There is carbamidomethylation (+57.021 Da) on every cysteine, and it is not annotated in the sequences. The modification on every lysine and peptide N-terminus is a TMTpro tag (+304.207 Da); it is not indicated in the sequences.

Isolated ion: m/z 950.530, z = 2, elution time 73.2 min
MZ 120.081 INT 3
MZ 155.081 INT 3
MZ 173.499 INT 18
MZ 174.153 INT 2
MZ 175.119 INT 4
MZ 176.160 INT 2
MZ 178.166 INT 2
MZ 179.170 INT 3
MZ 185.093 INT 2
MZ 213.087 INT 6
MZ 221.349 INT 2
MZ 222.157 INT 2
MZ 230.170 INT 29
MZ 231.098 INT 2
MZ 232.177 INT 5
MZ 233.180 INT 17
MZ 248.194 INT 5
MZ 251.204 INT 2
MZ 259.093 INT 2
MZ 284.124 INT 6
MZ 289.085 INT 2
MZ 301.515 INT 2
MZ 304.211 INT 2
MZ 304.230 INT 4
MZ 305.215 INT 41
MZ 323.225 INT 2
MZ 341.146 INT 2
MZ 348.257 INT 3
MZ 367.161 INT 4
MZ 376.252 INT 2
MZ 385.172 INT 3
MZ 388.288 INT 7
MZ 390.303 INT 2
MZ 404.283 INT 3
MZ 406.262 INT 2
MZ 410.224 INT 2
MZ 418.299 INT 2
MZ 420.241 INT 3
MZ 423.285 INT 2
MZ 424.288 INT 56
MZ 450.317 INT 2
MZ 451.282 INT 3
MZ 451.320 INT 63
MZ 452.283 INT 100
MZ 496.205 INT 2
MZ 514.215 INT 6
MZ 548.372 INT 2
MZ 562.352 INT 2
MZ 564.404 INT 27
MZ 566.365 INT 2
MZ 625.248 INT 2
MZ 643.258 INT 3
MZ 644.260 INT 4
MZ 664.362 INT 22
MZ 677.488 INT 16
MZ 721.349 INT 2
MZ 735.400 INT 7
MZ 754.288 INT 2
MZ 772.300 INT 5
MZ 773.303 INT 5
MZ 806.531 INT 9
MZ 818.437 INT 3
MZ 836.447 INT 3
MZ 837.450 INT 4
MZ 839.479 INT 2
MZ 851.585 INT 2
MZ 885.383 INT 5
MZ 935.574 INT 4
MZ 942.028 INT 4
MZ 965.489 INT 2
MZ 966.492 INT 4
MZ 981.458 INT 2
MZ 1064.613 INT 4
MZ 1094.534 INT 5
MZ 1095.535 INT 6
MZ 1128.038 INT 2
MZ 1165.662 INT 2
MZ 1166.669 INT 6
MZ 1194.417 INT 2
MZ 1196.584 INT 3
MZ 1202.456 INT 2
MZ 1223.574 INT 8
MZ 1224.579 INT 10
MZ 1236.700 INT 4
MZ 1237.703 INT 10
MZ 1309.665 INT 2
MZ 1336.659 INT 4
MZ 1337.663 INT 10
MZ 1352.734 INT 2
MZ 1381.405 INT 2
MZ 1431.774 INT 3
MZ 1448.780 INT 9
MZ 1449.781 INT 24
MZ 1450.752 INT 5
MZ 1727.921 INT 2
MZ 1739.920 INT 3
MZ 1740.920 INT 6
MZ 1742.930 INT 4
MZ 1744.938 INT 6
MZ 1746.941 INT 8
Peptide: FPDATEEELLK
ID confidence: 99%
Alternatives: nothing close
Matched intensity: 59%
Bond coverage: 9 of 10
Protein match: IQ motif containing GTPase activating protein 2 (Iqgap2, A0A8I6AM38)
Protein positions: 1088-1098
Order not fixed by the main ion series: P2-D3
Fragment annotation: 120.081 (Imm-F), 185.093 (int(PD-CO)), 213.087 (int(PD)), 231.098 (int(TE)), 259.093 (int(EE)), 284.124 (int(PDA)), 305.215 (cleaved tag), 385.172 (int(PDAT)), 424.288 (a1), 451.320 (y1), 452.283 (b1), 514.215 (int(PDATE)), 564.404 (y2), 643.258 (int(PDATEE)), 664.362 (b3), 677.488 (y3), 735.400 (b4), 806.531 (y4), 818.437 (b5-H2O), 836.447 (b5), 935.574 (y5), 965.489 (b6), 1064.613 (y6), 1094.534 (b7), 1165.662 (y7), 1223.574 (b8), 1224.579 (b8 13C), 1236.700 (y8), 1336.659 (b9), 1448.780 (y10)

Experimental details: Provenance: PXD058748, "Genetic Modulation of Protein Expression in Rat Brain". Sample from Rattus norvegicus. The sample: material: whole brain. The proteins underwent trypsin digestion. Spectra from Orbitrap Fusion, fragmentation method HCD.